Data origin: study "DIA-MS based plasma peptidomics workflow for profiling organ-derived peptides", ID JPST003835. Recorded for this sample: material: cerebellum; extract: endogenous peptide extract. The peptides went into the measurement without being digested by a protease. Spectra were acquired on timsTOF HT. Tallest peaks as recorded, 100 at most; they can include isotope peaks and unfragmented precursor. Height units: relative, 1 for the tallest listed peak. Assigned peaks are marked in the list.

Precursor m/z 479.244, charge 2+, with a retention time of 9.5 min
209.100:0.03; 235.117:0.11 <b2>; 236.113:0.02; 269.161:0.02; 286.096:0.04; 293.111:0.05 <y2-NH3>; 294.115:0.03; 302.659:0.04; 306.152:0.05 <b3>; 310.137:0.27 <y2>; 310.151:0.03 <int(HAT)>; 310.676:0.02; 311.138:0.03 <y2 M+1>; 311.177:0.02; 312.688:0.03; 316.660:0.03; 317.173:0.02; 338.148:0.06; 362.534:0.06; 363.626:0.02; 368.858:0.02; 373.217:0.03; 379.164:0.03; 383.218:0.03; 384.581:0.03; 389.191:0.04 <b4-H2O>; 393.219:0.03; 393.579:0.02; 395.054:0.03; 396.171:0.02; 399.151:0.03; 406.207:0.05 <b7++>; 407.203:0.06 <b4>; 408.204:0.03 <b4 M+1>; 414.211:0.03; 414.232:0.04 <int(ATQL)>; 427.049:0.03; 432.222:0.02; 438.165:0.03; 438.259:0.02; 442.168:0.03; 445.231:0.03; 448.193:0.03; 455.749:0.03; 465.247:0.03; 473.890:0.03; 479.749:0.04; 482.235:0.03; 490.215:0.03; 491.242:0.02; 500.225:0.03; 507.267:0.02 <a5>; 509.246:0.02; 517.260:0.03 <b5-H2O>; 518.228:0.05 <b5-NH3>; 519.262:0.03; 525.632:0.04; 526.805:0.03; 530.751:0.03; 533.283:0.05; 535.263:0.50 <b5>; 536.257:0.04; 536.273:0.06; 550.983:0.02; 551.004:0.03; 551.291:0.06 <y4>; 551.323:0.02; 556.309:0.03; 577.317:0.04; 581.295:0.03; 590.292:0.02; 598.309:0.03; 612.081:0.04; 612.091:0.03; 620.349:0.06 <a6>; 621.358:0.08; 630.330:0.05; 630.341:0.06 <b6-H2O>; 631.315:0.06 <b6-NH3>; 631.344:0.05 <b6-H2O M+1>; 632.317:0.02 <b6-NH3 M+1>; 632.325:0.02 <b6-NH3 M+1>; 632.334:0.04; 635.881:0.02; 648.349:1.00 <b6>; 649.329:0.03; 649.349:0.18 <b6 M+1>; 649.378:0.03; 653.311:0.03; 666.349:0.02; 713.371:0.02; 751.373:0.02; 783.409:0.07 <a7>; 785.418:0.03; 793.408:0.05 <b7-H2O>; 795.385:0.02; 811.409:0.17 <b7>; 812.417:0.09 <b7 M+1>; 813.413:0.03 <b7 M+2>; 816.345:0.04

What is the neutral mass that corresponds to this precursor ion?
From (m/z − 1.00728) × 2 we get 956.473 Da.

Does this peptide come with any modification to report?
No modifications to list.

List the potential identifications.
PHATQLYQ 98%

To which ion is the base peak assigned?
It is b6 at m/z 648.349: the first 6 residues (PHATQL), charge 1+.

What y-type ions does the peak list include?
y2 and y4.

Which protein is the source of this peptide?
Histone deacetylase 11 (Hdac11, Q91WA3), residues 2 to 9.

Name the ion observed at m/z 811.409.
m/z 811.409, ion b7, the first 7 residues (PHATQLY), charge 1+.